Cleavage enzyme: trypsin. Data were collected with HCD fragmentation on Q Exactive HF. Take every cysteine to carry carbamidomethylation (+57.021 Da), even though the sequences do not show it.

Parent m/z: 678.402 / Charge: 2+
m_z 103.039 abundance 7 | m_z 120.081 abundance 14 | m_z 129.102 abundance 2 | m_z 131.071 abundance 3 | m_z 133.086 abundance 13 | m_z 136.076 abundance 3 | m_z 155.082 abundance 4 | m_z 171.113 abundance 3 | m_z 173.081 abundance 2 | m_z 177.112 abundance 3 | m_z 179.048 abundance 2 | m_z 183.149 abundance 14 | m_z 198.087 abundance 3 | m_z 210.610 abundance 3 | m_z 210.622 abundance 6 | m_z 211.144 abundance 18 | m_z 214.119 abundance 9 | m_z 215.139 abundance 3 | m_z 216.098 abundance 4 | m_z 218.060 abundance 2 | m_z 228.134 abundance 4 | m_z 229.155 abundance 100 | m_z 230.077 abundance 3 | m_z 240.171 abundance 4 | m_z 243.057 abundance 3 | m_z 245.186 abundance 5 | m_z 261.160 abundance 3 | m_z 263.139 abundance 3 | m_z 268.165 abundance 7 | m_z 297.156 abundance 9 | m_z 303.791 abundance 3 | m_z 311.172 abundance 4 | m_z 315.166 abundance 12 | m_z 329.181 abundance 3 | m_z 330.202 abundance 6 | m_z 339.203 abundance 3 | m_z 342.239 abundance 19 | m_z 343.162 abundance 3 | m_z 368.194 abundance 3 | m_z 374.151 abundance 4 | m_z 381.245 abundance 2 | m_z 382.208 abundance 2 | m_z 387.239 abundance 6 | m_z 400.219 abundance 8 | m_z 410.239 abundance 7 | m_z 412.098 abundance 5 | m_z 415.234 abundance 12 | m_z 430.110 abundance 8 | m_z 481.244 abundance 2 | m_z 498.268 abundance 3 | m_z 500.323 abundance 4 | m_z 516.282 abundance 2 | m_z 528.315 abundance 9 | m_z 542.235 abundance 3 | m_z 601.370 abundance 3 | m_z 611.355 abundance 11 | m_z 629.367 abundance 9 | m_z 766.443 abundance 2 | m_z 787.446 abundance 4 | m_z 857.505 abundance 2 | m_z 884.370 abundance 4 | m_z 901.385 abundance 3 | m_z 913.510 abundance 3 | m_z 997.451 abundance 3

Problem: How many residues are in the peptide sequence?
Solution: Number of residues: 13.

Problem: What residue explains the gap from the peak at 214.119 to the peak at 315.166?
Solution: It works out to 101.047, which fits threonine (T) (residue mass 101.048).

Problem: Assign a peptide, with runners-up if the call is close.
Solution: VNTIAPGLFLTPL - 99%

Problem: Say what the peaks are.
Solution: 120.08: imm(F) | 211.14: y2-H2O | 214.12: b2 | 229.16: y2 | 268.17: internal PGL | 297.16: b3-H2O | 311.17: internal NTI-H2O | 315.17: b3 | 329.18: internal NTI | 330.20: y3 | 339.20: internal IAPG | 400.22: internal NTIA | 410.24: b4-H2O | 415.23: internal PGLF | 528.32: internal PGLFL | 629.37: internal PGLFLT | 766.44: b8 | 857.51: y8 | 913.51: b9